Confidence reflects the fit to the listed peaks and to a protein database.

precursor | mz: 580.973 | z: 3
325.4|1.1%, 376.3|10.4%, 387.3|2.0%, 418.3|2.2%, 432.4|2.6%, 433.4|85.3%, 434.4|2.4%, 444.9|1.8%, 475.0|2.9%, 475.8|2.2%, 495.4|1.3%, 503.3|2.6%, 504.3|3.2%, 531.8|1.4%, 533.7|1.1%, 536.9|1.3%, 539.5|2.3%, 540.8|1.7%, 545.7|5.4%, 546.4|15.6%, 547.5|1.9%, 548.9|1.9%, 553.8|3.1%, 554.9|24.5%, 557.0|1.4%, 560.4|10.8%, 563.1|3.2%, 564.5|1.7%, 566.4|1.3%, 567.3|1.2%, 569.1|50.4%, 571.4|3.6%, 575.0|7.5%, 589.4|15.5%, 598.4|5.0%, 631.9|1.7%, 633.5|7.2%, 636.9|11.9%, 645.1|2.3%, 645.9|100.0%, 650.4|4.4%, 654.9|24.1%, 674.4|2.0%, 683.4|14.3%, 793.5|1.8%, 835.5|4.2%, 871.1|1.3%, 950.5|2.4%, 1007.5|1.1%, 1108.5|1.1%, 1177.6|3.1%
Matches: {"[+229.1629]-C[+57.0215]IM[+15.9949]GQDGTSLGK[+229.1629]": "99%"}
Modified residues: a TMT 6/10/11-plex tag on the N-terminus, carbamidomethylation on C1, oxidation on M3 and a TMT 6/10/11-plex tag on K12; Formula: C66[13C]8H127N17[15N]2O24S2; Matched intensity: 73%; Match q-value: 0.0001; Protein match: Serine palmitoyltransferase 2 (SPTLC2, O15270); Neutral mass: 1739.897 Da; Order not shown by the fragments: C1-I2, G4-Q5
Identified fragments: 645.9 b10-H2O²⁺, 433.4 y2, 554.9 b8²⁺, 654.9 b10²⁺, 546.4 y3, 589.4 b9-H2O²⁺, 683.4 b11²⁺, 376.3 y1, 575.0 precursor-H2O³⁺, 633.5 y4, 598.4 b9²⁺, 650.4 b3, 835.5 b5, 504.3 b7²⁺, 1177.6 b9-H2O, 503.3 b2, 434.4 y2+i, 950.5 b6, 418.3 b5²⁺, 674.4 b11-H2O²⁺, 547.5 y3+i, 1108.5 b8, 1007.5 b7

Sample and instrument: Taxonomy: Homo sapiens. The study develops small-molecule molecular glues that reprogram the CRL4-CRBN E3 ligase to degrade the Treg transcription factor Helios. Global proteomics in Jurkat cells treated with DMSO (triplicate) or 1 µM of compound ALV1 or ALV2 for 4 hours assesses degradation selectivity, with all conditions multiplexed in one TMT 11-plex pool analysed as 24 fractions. Sample details: run type: fraction series; strain: Jurkat; material: cells; health: T-cell acute lymphoblastic leukemia cell line; time: 4 hours; tmt channels: vehicle (DMSO) x3, ALV1 1 µM, ALV2 1 µM; fraction: 17. Digestion enzyme: trypsin. Spectra were acquired by CID fragmentation; the instrument was Orbitrap Fusion Lumos. MS2 resolution: low (0.5 m/z tolerance).